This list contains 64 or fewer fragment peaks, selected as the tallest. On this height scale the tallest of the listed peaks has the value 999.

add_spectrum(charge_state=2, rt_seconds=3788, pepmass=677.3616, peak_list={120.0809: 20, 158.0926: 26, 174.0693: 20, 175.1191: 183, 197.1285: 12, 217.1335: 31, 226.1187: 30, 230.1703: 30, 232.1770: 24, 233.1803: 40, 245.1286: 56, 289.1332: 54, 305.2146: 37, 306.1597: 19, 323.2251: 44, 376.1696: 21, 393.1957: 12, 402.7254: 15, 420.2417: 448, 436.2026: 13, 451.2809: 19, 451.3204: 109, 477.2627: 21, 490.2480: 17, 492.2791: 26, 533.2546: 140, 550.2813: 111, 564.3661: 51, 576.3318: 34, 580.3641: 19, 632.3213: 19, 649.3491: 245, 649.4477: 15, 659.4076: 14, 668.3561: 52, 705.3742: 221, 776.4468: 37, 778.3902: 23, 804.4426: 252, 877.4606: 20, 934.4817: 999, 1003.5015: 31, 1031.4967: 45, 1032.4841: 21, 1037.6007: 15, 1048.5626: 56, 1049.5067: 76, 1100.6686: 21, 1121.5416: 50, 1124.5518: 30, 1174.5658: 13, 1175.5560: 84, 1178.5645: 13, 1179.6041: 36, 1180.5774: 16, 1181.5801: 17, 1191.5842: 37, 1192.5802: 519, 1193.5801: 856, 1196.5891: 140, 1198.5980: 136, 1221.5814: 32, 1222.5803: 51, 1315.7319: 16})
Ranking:
1. (tmtpro)-N(deam)GVEVPFMR [almost certain]
Calculated monoisotopic mass: 1352.7083 Da
Observed mass: 1352.709 Da
Annotated peaks: 934.4817 y8; 420.2417 b1; 804.4426 b5; 649.3491 y5; 705.3742 b4; 175.1191 y1; 533.2546 y4-17; 550.2813 y4; 1048.5626 b7; 245.1286 PF internal; 289.1332 y2-17; 668.3561 parent-18^2; 305.2146 cleaved tag; 776.4468 a5; 1179.6041 b8; 576.3318 b3; 217.1335 PF-28 internal; 158.0926 y1-17; 778.3902 y6; 477.2627 b2; 376.1696 PFM internal; 120.0809 imm(F); 877.4606 y7; 306.1597 y2; 632.3213 y5-17; 436.2026 y3-17; 197.1285 VP internal

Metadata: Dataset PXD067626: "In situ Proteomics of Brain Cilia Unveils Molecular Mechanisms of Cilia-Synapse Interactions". The biological material was derived from Mus musculus. Sample conditions: extract: streptavidin-enriched biotinylated proteins; fraction: fraction 6. Proteins were cut into peptides with trypsin. These are HCD spectra.